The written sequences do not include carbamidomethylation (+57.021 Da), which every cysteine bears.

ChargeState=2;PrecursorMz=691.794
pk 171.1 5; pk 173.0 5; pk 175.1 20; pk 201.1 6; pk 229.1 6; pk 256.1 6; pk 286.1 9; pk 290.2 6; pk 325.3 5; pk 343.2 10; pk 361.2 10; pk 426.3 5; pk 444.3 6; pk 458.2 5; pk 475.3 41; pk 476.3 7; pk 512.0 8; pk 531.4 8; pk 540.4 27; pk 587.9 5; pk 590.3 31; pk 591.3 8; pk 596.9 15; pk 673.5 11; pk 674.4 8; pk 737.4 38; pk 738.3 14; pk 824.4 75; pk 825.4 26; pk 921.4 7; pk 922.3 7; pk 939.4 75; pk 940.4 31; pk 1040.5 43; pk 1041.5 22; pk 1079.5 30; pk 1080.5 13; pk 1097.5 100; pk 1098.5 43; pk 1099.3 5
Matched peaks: y1 +R at 175.1, y2 +D at 290.2, y3 +A at 361.2, y4 +N at 475.3, y5 +D at 590.3, y6 +F at 737.4, y7 +S at 824.4, y8 +D at 939.4, y9 +T at 1040.5, y10 +G at 1097.5, b2 +GD at 173.0, b3 +L at 286.1, b4 +G at 343.2, b5 +T at 444.3, y4-NH3 at 458.2, y8-H2O at 921.4, y8-NH3 at 922.3, y9-H2O++ at 512.0, y10-H2O++ at 540.4, y11-H2O++ at 596.9, b4-H2O at 325.3, b5-H2O at 426.3, y4 M+1 at 476.3, y5 M+1 at 591.3, y6 M+1 at 738.3, y7 M+1 at 825.4, y8 M+1 at 940.4, y9 M+1 at 1041.5, y10 M+1 at 1098.5
ID: GDLGTDSFDNADR (0.99)
Mods: none | Precursor neutral mass: 1381.573 Da | Order not fixed by the main ion series: G1-D2

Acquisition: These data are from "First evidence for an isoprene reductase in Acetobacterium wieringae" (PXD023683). The sample: organism: enrichment culture (Acetobacterium wieringae and Comamonas sp.); material: cells; medium: H2/bicarbonate minimal medium; treatment: isoprene; time: 10 days. Enzymatic digestion was performed using trypsin. Peptides were fragmented with HCD and the spectra were recorded on Orbitrap Fusion Lumos. Fragments were measured at unit resolution, so match them within 0.5 m/z.